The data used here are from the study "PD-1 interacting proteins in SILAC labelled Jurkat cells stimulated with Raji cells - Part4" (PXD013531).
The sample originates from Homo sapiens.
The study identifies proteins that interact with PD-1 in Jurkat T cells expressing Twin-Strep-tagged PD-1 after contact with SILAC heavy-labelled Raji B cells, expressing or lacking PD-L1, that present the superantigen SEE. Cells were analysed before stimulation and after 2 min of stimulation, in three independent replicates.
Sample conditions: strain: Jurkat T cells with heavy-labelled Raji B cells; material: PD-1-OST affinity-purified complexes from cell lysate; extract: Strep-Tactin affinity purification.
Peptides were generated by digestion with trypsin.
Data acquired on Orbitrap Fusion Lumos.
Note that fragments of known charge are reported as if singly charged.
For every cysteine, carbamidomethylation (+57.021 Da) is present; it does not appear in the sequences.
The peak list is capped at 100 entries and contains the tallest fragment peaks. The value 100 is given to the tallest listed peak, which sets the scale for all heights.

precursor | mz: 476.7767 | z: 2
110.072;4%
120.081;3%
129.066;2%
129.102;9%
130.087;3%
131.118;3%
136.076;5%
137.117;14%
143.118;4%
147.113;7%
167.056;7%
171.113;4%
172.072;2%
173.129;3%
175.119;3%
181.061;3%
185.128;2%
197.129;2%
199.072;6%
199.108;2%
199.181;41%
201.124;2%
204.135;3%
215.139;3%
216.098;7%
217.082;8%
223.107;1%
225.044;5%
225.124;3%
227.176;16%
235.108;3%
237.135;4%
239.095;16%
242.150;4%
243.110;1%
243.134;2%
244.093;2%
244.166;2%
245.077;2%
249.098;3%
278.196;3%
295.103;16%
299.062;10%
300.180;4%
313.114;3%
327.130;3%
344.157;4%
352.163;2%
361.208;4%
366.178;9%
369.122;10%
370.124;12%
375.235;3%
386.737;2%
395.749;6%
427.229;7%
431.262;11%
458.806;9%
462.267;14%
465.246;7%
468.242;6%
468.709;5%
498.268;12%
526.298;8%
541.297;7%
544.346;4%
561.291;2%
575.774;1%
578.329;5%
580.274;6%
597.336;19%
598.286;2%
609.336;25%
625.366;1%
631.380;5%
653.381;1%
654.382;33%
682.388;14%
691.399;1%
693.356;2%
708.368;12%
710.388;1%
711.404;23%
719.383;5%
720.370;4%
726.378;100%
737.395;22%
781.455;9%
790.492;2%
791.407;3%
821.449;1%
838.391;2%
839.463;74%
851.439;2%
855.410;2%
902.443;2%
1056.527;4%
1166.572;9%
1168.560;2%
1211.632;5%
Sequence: ILQGELGGR[+10.0083]
Probability correct: 75%
Alternative assignments: ILEVHVDK (prob. 5%); another sequence or form (prob. 20%)
Fragment matches under the best match: 185.128 is y1; 199.181 is a2; 225.124 is y2-NH3; 227.176 is b2; 242.150 is y2; 541.297 is b5; 654.382 is b6; 708.368 is y7-H2O; 711.404 is b7; 726.378 is y7; 821.449 is y8-H2O; 839.463 is y8